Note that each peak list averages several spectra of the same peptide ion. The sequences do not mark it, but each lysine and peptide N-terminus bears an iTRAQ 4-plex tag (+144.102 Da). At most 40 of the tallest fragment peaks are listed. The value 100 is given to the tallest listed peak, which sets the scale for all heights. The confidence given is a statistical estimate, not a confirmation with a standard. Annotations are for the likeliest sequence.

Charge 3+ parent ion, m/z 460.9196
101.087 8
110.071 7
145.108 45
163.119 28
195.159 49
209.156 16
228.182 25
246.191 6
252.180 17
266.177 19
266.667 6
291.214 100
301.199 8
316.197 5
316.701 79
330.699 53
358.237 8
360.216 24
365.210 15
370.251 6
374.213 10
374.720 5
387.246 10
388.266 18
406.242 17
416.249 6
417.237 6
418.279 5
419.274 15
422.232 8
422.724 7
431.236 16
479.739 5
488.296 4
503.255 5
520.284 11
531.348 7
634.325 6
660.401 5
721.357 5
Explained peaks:
291.21 → y1 +K
406.24 → y2 +D
520.28 → y3 +N
634.33 → y4 +N
721.36 → y5 +S
209.16 → b1(2+) +K
531.35 → b2 +N
266.18 → b2(2+)
330.70 → b3(2+) +E
374.21 → b4(2+) +S
431.24 → b5(2+) +N
503.26 → y3-17
365.21 → b4-18(2+)
422.23 → b5-18(2+)
422.72 → b5-17(2+)
479.74 → b6-17(2+)
145.11 → intact tag
374.72 → b4(2+) iso1
ID: KNESNNDK
Est. probability: 99%
Mods: only the fixed ones
Theoretical neutral mass: 1379.7370 Da
Matched intensity: 51%
Organism: Arabidopsis thaliana
Order taken from the database: none

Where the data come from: This sample is of Arabidopsis thaliana origin. The data were collected using HCD fragmentation.